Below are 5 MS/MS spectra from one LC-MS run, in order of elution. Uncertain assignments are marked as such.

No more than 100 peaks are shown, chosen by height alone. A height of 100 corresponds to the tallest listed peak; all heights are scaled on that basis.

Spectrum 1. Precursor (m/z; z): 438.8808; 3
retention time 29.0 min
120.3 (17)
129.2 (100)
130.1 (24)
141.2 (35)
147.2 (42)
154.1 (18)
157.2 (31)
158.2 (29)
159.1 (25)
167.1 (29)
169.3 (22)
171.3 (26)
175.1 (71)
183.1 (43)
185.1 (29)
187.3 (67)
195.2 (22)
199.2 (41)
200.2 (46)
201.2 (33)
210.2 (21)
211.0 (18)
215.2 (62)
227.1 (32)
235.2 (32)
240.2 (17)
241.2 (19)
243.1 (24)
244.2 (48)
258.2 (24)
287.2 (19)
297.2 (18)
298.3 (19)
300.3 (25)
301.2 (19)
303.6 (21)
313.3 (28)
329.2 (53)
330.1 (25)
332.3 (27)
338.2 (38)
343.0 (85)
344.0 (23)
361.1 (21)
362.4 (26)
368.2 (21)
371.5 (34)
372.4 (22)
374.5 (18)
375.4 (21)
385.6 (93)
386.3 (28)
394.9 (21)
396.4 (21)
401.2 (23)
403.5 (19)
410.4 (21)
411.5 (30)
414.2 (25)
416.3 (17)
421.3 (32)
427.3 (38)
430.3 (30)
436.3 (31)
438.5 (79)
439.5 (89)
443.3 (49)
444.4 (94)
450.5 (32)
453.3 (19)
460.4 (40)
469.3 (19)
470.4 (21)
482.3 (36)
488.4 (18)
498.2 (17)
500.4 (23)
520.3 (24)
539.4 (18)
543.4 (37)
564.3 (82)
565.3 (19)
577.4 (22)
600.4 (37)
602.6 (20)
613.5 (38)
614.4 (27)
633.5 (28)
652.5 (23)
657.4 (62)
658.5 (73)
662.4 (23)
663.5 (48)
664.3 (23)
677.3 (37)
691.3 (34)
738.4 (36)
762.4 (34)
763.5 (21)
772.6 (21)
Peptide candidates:
1. QEPDGGTSLPTGR: low, 60%
Peaks accounted for: y1 at 175.1 | y4 at 430.3 | y5 at 543.4 | y8^2 at 394.9 | b2 at 258.2 | b7^2 at 343.0 | b9^2 at 443.3

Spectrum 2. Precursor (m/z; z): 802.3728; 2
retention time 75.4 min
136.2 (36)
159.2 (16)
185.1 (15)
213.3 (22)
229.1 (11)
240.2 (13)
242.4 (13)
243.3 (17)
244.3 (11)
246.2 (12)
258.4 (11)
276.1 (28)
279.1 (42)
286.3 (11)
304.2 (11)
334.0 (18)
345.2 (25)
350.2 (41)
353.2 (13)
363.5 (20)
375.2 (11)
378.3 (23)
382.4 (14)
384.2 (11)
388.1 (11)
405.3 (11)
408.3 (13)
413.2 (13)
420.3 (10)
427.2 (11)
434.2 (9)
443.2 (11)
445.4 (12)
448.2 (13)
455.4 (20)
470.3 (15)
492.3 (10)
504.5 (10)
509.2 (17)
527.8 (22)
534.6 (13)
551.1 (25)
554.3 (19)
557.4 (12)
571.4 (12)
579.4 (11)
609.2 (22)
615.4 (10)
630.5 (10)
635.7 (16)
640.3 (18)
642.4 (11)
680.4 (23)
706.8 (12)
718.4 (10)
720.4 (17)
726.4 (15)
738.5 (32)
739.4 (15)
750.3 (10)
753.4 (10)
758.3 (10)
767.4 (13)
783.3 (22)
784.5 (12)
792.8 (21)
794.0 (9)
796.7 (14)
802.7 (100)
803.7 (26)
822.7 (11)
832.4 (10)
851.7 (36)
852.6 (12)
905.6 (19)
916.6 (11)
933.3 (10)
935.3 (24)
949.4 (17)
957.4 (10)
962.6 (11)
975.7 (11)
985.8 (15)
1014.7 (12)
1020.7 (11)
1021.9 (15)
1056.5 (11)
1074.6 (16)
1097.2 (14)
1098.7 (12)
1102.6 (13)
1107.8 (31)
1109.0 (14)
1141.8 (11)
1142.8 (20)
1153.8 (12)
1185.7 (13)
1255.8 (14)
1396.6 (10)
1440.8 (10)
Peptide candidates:
1. YDAFGAQLESPYSR: very high, 99%
Explained intensity: 18% | Protein: Glucose-6-phosphate 1-dehydrogenase (zwf, Q9RU01)
Peaks accounted for: y5 at 609.2 | y6 at 738.5 | y7 at 851.7 | y10 at 1107.8 | y13 at 1440.8 | b2 at 279.1 | b3 at 350.2 | b5 at 554.3 | b7 at 753.4 | y8-NH3 at 962.6 | y6 iso1 at 739.4 | y7 iso1 at 852.6 | y10 iso1 at 1109.0

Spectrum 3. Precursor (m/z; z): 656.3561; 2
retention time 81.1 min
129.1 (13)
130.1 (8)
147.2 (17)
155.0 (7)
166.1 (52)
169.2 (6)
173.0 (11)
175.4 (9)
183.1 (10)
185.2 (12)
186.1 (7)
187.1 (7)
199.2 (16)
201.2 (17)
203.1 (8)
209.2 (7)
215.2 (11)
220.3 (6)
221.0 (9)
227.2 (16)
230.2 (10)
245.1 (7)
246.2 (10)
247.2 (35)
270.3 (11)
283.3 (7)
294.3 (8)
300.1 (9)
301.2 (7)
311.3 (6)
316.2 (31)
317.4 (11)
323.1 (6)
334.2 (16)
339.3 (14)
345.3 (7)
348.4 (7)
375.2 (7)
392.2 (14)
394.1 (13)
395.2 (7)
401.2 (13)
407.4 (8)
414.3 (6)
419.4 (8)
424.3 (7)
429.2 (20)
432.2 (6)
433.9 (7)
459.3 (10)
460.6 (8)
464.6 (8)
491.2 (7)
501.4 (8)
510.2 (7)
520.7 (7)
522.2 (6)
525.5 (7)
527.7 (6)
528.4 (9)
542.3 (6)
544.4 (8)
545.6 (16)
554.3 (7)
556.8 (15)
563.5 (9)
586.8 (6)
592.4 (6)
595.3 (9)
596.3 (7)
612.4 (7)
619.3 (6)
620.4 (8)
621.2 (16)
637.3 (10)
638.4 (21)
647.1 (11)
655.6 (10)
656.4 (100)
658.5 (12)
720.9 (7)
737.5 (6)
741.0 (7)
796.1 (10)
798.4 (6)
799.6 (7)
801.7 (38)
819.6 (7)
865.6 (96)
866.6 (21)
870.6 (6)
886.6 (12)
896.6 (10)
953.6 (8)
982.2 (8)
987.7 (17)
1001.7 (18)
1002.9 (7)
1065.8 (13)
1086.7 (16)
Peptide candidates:
1. VM[Oxidation]SIPTM[Oxidation]ILFK: very high, 99%
Explained intensity: 23% | Protein: Thioredoxin (DR_0944, Q9RVS8)
Peaks accounted for: y1 at 147.2 | y2 at 294.3 | y3 at 407.4 | y7 at 865.6 | y9 at 1065.8 | b2 at 247.2 | b3 at 334.2 | b5 at 544.4 | y1-H2O at 129.1 | b3-H2O at 316.2 | b4-H2O at 429.2 | a4 at 419.4 | y7 iso1 at 866.6

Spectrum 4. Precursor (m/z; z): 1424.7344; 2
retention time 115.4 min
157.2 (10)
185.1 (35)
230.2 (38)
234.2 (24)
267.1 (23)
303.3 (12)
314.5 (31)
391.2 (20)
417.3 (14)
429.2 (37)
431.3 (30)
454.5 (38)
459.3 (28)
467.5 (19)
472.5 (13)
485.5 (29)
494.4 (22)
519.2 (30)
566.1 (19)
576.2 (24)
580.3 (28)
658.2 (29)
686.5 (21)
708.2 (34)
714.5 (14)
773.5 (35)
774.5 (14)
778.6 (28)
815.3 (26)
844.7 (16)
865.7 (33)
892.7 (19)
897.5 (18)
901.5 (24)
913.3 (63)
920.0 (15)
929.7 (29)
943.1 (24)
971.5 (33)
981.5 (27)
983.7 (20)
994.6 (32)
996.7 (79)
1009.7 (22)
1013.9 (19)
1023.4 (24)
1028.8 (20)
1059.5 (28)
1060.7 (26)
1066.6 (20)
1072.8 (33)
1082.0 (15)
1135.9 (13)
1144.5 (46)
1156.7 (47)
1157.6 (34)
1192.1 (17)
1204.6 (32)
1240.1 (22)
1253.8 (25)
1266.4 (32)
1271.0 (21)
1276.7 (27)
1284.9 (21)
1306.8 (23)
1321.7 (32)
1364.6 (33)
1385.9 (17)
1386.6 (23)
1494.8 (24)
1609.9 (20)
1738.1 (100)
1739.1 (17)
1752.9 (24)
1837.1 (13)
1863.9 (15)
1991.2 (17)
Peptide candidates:
1. LTEQLEQLGVPTVAVNPETYADVFSK: high, 90%
Explained intensity: 15% | Protein: Iron ABC transporter, periplasmic substrate-binding protein, putative (DR_2588, Q9RRA6)
Peaks accounted for: y2 at 234.2 | y9 at 1059.5 | y10 at 1156.7 | y16 at 1738.1 | y17 at 1837.1 | b6 at 714.5 | b9-H2O at 994.6 | y10 iso1 at 1157.6 | y16 iso1 at 1739.1

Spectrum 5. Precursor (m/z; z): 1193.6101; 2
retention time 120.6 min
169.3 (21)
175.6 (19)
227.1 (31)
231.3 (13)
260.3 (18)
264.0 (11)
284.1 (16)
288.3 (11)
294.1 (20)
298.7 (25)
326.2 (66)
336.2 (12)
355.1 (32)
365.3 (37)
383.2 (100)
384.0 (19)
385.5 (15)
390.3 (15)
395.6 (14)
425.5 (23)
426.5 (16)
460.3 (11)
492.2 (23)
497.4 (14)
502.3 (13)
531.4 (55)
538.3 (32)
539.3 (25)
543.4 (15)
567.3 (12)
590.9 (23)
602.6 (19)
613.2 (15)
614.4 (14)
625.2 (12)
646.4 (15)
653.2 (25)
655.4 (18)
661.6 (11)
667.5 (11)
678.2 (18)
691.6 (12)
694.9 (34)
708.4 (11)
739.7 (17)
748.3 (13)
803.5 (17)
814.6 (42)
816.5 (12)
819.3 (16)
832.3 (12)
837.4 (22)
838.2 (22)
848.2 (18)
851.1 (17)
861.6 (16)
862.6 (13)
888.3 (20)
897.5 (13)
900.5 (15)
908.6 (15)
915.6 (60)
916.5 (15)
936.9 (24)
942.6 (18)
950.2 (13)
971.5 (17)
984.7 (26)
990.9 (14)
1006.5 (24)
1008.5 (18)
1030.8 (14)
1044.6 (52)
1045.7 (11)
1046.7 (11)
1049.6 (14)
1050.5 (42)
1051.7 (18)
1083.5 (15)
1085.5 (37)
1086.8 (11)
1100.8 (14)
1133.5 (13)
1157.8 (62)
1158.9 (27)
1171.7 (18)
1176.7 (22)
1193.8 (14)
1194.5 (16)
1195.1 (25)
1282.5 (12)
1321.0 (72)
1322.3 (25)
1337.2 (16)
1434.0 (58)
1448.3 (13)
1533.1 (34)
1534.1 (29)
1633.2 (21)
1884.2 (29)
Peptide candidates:
1. ENGVEPEVVLYLETPADAATLR: very high, 99%
Explained intensity: 33%
Peaks accounted for: y2 at 288.3 | y4 at 460.3 | y5 at 531.4 | y6 at 646.4 | y8 at 814.6 | y9 at 915.6 | y10 at 1044.6 | y11 at 1157.8 | y12 at 1321.0 | y13 at 1434.0 | y14 at 1533.1 | b2-NH3 at 227.1 | b4-NH3 at 383.2 | b8-NH3 at 837.4 | b10-NH3 at 1049.6 | b4-NH3 iso1 at 384.0 | y9 iso1 at 916.5 | y10 iso1 at 1045.7 | y11 iso1 at 1158.9 | y14 iso1 at 1534.1

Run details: The enzyme used for digestion was trypsin. Method used for fragmentation: HCD. Fragment tolerance: 0.5 m/z.